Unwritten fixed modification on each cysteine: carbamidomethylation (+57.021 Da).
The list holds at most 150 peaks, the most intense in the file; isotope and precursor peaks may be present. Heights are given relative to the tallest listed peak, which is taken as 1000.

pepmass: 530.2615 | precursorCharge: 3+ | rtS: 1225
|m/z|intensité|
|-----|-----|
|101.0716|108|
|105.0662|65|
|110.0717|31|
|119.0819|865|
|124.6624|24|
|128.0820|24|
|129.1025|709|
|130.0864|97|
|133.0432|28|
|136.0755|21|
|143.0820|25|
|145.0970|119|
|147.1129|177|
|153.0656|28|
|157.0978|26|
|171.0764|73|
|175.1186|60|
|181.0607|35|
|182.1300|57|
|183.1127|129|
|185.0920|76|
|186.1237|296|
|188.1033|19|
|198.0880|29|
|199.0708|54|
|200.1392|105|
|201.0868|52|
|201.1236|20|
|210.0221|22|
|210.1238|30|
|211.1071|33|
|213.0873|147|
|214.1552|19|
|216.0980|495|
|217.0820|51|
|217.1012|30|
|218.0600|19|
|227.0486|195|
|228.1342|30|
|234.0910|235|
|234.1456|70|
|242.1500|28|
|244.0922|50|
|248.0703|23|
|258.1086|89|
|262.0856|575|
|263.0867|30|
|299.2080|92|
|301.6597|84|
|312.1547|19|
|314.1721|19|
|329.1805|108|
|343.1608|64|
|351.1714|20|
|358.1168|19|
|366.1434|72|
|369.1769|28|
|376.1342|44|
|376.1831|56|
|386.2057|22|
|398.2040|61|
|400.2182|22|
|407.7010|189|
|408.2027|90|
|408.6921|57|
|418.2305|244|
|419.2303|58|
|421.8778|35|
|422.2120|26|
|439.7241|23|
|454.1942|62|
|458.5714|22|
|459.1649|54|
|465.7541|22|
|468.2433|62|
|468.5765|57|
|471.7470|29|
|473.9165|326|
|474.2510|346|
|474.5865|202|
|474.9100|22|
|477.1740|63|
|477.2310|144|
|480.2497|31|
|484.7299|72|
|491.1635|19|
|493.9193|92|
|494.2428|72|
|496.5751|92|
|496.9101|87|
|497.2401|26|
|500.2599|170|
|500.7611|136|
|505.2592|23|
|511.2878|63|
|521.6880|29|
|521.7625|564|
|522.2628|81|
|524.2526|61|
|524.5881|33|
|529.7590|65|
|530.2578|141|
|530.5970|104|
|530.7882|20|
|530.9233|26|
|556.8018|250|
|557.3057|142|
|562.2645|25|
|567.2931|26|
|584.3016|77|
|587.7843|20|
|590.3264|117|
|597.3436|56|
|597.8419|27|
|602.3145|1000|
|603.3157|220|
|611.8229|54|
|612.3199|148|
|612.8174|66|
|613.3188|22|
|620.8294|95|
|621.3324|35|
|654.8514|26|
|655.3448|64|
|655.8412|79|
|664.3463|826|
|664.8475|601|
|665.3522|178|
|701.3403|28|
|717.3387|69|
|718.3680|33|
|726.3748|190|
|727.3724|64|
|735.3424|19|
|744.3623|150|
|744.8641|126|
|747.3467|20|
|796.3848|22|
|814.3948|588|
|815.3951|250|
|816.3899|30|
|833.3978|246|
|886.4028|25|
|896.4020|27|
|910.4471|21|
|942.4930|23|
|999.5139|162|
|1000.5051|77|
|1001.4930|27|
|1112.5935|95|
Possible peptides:
1) TCSQIGKPDPSPSSK, almost certain
PTMs: only the fixed ones
Intensity explained: 63%
Protein match: Zinc finger protein 503 (ZNF503, Q96F45)
Observed mass: 1587.763 Da
Residues the ladder does not order: P12-S13
Fragment assignments: y6+ (602.31), y13++ (664.35), y1-H2O+ (129.10), y13++ isotope (664.85), y8+ (814.39), b2+ (262.09), int. SQ (216.10), int. GK (186.12), y11++ (556.80), y8+ isotope (815.40), y4+ (418.23), a2+ (234.09), y6+ isotope (603.32), y8++ (407.70), y13++ 2nd isotope (665.35), y1+ (147.11), y10++ (500.26), y10+ (999.51), y14++ (744.36), y12-NH3++ (612.32), int. PD (213.09), y11++ isotope (557.31), parent+++ (530.26), y10++ isotope (500.76), y14++ isotope (744.86), immonium Q (101.07), int. SQI (329.18), parent+++ isotope (530.60), y1-NH3+ (130.09), y11+ (1112.59), y12++ (620.83), int. IGK (299.21), y14+++ (496.58), y8++ isotope (408.20), y14+++ isotope (496.91), y6++ (301.66), y13-H2O++ isotope (655.84), y6-H2O+ (584.30), int. PS (185.09), y2+ (234.15), y7+ (717.34), y12-NH3++ isotope (612.82), y13-H2O++ (655.34), b4+ (477.17), int. GKPD (398.20), parent-H2O+++ (524.25), y4+ isotope (419.23), y12-H2O++ (611.82), b4-H2O+ (459.16), y12++ isotope (621.33), parent-H2O+++ isotope (524.59), int. SQ isotope (217.10), b2+ isotope (263.09), y9++ (471.75), int. SQ-H2O (198.09), int. PSPS (369.18), immonium C(cam) (133.04), int. QI (242.15), int. PS-CO (157.10), y14+++ 2nd isotope (497.24), y9+ (942.49), y5+ (505.26), int. CS (248.07), int. SQIG (386.21), y8-H2O+ (796.38), y4-H2O+ (400.22), y12-NH3++ 2nd isotope (613.32), int. SQ-CO (188.10), int. QI-CO (214.16)

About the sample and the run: Taxon: Homo sapiens. Recorded for this sample: strain: HEK293T; medium: DMEM with 10% fetal calf serum and 2 mM glutamine; method: Q Exactive, HCD, label-free. Spectra were acquired by HCD fragmentation.